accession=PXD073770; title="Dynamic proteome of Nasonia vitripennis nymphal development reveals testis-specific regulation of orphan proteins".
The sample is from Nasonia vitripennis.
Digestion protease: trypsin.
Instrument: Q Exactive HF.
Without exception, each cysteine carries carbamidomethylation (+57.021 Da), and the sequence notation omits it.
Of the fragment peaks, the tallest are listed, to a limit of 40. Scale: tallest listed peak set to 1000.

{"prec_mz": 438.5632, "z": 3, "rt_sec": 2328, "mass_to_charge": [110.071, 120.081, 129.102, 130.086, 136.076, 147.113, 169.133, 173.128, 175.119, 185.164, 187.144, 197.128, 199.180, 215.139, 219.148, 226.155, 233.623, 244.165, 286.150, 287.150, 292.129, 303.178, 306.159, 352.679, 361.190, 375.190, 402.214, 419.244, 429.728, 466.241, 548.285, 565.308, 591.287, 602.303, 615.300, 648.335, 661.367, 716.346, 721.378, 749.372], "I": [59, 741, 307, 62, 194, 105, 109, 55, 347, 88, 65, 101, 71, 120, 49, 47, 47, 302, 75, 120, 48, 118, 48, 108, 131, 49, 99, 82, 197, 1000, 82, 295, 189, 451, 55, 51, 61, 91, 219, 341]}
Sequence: FRPSNFVYQR, 0.99
Mods: none | Formula: C61H88N18O15 | Calculated mass: 1312.6677 Da | Precursor error: +0.1 ppm | Explained intensity: 61% | Backbone bonds with an ion: 5 of 9 | Protein: Agenet-like domain-containing protein (100121281, A0A7M7HC41) | Protein positions: 221-230
Peak labels:
120.081	imm(F)
136.076	imm(Y)
175.119	y1
233.623	y3 2+
286.150	y2-NH3
287.150	b2-NH3
292.129	int. YQ
303.178	y2
375.190	b6 2+
466.241	y3
548.285	y4-NH3
565.308	y4
602.303	b5
721.378	a6
749.372	b6